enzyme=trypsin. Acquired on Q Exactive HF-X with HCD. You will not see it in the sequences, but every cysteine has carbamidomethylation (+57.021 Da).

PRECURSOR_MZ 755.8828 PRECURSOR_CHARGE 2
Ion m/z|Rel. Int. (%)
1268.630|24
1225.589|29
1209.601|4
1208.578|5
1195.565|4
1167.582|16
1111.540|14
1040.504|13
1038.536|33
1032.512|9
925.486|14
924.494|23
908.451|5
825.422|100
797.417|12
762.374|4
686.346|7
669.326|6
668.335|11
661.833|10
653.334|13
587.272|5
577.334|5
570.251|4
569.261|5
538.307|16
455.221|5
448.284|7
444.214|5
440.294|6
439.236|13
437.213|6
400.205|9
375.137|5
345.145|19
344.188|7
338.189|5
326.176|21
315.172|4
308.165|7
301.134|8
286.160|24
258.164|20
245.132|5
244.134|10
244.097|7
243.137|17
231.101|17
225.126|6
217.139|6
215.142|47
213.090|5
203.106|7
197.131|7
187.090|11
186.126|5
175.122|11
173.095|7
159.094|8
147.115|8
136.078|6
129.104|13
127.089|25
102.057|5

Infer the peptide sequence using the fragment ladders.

Precursor at m/z 755.8828 and 2+, hence neutral mass 1509.751 Da.

y ions: C-terminus first, starting mass water plus a proton (19.018):
y1 175.122: +156.104 = R
y2 338.189: +163.067 = Y
y3 439.236: +101.047 = T
y4 538.307: +99.071 = V
y5 653.334: +115.027 = D
y7 825.422: +172.088 = maybe A + T; order not shown
y8 924.494: +99.072 = V
y9 1038.536: +114.042 = N
y10 1167.582: +129.046 = E
y11 1268.630: +101.048 = T
The whole peptide (MH+) lies 242.13 above the last y ion, matching maybe E + L/I, or K + N; order not shown

b series, reading in from the N-terminus, initial value a proton (1.007):
b2 243.137: +242.130 = maybe E + L/I, or K + N; order not shown
b3 344.188: +101.051 = T
b5 587.272: +243.084 = maybe D + Q, or E + N, or G + W; order not shown
b6 686.346: +99.074 = V

Combined: [gap 242.130]TENV[gap 172.088]DVTYR. These steps give only the mass of each gap.

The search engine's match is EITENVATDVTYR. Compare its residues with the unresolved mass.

The gap of 242.130 is EI, calculated 242.127.
The gap of 172.088 is AT, calculated 172.085.
Its calculated mass is 1509.731 Da, and the precursor gives 1509.751.

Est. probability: 0.99
Peak annotations:
102.057	a1
136.078	imm(Y)
173.095	internal AT
175.122	y1
203.106	internal TE-CO
213.090	internal TE-H2O
215.142	a2
225.126	b2-H2O
231.101	internal TE
243.137	b2
244.097	internal EN
326.176	b3-H2O
338.189	y2
344.188	b3
345.145	internal TEN
439.236	y3
444.214	internal TENV
455.221	b4-H2O
538.307	y4
569.261	b5-H2O
570.251	b5-NH3
587.272	b5
653.334	y5
668.335	b6-H2O
686.346	b6
825.422	y7
924.494	y8
1038.536	y9
1167.582	y10
1268.630	y11
Probable second peptide in the scan: VWNADQGYESTLK, charge 2, m/z 755.88; its peaks: y1 147.115, b2 286.160, b3 400.205, y4 448.284, y7 797.417, y9 1040.504, y10 1111.540, y11 1225.589